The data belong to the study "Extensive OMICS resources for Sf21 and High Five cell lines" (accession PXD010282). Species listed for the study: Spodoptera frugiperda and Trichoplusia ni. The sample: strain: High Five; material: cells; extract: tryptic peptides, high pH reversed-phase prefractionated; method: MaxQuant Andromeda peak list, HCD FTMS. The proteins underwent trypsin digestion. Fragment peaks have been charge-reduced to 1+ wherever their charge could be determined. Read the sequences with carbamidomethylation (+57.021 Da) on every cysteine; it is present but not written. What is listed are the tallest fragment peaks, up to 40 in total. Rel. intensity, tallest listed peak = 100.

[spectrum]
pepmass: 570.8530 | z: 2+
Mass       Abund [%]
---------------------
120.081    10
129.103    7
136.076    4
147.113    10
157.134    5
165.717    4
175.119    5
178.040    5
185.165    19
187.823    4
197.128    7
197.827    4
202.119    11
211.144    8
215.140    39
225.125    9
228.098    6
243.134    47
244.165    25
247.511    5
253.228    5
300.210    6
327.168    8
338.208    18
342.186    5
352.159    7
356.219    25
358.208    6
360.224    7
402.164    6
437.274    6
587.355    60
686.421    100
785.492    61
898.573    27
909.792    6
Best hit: ELLVVGGINVK
Assignment confidence: confident
Close rivals: none in contention
PTMs: none
Theoretical neutral mass: 1139.6914 Da
Precursor error: +0.0 ppm
Explained intensity: 71%
Bonds covered: 6 of 10
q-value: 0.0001
Order not fixed by the main ion series: E1-L2, G6-I8, N9-V10
Identified fragments:
mz,ion
686.421,y7
785.492,y8
587.355,y6
243.134,b2
215.140,a2
898.573,y9
356.219,b3
338.208,b3-H2O
147.113,y1
225.125,b2-H2O
360.224,y3
129.103,y1-H2O
437.274,b4-H2O